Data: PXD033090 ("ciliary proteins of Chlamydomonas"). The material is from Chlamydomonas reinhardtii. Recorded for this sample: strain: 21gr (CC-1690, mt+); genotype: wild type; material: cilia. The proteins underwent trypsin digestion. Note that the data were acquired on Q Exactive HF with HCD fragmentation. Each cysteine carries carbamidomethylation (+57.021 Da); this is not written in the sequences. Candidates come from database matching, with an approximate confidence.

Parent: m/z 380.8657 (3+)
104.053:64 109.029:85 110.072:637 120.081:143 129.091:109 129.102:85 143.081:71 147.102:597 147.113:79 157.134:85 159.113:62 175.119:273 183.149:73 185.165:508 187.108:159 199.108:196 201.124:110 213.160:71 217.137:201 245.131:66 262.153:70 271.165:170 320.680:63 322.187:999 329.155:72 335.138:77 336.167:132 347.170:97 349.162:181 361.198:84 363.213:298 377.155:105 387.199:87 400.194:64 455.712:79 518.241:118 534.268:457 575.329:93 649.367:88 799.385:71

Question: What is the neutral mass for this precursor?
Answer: With 1.00728 as the proton mass, (m/z − 1.00728) × 3 = 1139.575 Da.

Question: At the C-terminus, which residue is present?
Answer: R, arginine.

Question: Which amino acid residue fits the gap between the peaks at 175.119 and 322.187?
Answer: The difference is 147.068, which corresponds to phenylalanine (F), residue mass 147.068.

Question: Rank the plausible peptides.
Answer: LVEGAHPDFR - very strong, 99%

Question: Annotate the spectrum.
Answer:
immonium H	110.07
immonium F	120.08
y1	175.12
a2	185.17
b2	213.16
y2	322.19
y5(2+)	336.17
y7(2+)	400.19
y8-H2O(2+)	455.71
y4	534.27
y7	799.39

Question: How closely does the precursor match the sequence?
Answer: Calc. m/z 380.8647, error +2.6 ppm.